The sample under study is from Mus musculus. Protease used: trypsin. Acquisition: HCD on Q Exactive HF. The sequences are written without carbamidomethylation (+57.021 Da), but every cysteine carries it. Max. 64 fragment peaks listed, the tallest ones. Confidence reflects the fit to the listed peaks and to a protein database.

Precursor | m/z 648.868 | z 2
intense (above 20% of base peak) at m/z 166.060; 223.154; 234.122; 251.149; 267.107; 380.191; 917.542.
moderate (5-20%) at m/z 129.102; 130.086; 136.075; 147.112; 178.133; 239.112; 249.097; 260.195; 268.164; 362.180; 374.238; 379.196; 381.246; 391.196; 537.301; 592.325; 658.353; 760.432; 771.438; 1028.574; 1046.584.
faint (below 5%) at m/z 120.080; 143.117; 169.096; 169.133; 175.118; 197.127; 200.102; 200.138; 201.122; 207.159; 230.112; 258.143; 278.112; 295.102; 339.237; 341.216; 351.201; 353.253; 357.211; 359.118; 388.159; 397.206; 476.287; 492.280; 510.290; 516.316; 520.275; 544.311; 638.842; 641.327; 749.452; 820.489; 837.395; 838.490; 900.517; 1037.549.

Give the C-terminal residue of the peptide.
Lysine (K).

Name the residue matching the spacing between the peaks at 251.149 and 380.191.
Gap 129.042: glutamate (E), residue mass 129.043.

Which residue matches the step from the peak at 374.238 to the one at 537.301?
Gap of 163.063 observed, consistent with residue mass 163.063 for tyrosine (Y).

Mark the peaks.
b2+ = 251.149; b3+ = 380.191; y8+ = 917.542; a2+ = 223.154; internal HE = 267.107; y9+ = 1046.584; y4+ = 537.301; y1+ = 147.112; y3+ = 374.238; Y immonium = 136.075; internal PAV = 268.164; y1-H2O+ = 129.102; y9-H2O+ = 1028.574; b3-H2O+ = 362.180; internal PAVL = 381.246; y1-NH3+ = 130.086; y10++ = 592.325; internal HE-CO = 239.112; internal HE-H2O = 249.097; y2+ = 260.195; internal LYN = 391.196; internal PAVLYN = 658.353; b7+ = 760.432; y6+ = 749.452; internal PA = 169.096; internal PAVLY = 544.311; internal YN = 278.112; y8-NH3+ = 900.517; y3-NH3+ = 357.211; y7+ = 820.489; y4-NH3+ = 520.275; internal EPAV = 397.206

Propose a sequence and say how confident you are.
* LHEPAVLYNLK, 99%

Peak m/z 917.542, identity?
m/z 917.542 is due to y8+, that is, the last 8 residues (PAVLYNLK), charge 1+.

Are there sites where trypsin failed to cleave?
No, none.

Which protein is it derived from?
Myosin-2 (Myh2, G3UW82), residues 97 to 107; the same sequence is also encoded elsewhere (other genes: 5).